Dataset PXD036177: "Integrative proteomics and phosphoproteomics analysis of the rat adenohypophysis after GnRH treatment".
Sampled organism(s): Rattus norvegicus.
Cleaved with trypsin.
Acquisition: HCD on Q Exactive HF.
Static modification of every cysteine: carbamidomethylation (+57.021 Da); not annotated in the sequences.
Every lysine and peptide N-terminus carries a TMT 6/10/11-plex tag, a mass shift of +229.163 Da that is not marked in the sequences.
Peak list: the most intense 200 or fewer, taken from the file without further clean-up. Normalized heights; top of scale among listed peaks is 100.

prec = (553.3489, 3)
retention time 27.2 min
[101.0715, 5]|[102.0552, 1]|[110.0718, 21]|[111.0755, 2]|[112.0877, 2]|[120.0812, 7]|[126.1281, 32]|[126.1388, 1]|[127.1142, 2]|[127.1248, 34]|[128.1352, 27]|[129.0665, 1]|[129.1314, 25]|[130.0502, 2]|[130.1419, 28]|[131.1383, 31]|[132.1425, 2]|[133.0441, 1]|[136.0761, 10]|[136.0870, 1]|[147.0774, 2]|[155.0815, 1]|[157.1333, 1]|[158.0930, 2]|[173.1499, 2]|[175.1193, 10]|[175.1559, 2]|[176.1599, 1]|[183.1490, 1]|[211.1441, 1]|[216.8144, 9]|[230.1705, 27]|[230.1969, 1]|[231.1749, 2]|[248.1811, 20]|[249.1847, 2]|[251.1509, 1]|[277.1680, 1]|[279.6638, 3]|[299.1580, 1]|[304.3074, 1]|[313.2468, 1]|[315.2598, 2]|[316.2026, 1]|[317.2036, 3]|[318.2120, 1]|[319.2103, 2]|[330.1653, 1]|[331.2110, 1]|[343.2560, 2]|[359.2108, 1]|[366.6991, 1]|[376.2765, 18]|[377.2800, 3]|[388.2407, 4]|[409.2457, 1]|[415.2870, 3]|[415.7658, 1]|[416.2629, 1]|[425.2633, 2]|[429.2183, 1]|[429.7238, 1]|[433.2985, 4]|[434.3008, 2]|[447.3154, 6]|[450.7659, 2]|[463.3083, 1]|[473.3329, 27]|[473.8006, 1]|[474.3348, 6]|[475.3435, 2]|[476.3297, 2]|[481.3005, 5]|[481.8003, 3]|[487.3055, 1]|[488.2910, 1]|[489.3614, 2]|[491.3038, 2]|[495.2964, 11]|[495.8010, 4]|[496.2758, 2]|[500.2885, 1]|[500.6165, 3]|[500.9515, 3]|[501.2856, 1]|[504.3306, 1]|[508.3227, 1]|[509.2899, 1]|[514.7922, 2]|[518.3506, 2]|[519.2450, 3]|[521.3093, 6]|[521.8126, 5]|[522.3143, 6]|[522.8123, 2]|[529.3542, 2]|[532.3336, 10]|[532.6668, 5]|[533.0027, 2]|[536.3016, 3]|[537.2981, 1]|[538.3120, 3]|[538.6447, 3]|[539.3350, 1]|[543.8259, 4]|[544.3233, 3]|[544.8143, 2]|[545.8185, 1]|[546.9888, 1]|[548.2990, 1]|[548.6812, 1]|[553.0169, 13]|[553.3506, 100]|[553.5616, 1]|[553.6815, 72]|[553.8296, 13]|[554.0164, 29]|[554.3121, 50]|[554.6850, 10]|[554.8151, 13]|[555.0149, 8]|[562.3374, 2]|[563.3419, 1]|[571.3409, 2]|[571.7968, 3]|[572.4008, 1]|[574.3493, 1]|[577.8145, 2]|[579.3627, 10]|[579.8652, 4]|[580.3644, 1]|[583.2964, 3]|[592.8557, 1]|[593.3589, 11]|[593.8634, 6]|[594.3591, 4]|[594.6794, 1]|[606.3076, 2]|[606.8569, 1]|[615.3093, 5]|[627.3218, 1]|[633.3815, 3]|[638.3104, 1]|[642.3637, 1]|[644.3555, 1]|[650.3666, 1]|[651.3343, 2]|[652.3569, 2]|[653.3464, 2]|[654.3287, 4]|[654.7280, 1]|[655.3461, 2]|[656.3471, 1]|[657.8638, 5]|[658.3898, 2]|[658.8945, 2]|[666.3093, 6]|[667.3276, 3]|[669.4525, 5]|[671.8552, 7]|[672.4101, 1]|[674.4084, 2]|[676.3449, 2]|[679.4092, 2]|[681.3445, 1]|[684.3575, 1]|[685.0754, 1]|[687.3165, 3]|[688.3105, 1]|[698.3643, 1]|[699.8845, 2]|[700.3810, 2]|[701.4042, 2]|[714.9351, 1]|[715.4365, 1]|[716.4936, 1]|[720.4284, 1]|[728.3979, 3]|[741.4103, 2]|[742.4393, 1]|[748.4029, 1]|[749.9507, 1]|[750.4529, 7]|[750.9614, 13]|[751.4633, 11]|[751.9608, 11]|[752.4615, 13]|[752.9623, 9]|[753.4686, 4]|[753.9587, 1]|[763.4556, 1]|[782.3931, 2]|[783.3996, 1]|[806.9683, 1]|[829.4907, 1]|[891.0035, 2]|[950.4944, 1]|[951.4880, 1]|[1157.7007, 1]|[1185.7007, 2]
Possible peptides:
- IKECPVPK (confidence 0.99)
Mods: only the fixed ones
Bond coverage: 6 of 7
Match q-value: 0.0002
Protein: NADPH oxidase 2 (Cybb, A0A9K3Y6N7)
Location: 254-261
Species: Rattus norvegicus
Observed mass: 1657.025 Da
Order not fixed by the main ion series: K2-E3
Ions assigned: immonium E at 102.06, reporter ion at 126.13, reporter ion at 127.12, reporter ion at 128.14, reporter ion at 129.13, reporter ion at 130.14, reporter ion at 131.14, reporter ion iso1 at 132.14, immonium C(cam) at 133.04, intact tag at 230.17, intact tag iso1 at 231.17, y(5)+++ at 277.17, a(1)+ at 315.26, b(1)+ at 343.26, y(1)+ at 376.28, y(1)+ iso1 at 377.28, b(3)++ at 415.29, y(2)+ at 473.33, y(2)+ iso1 at 474.33, b(4)++ at 495.30, b(4)++ iso1 at 495.80, b(5)++ at 543.83, b(5)++ iso1 at 544.32, prec+++ at 553.35, prec+++ iso1 at 553.68, prec+++ iso2 at 554.02, y(3)+ at 572.40, b(6)++ at 593.36, b(6)++ iso1 at 593.86, b(7)-NH3++ at 633.38, y(7)++ at 658.39, y(7)++ iso1 at 658.89, y(4)+ at 669.45, y(5)+ at 829.49, b(6)+ at 1185.70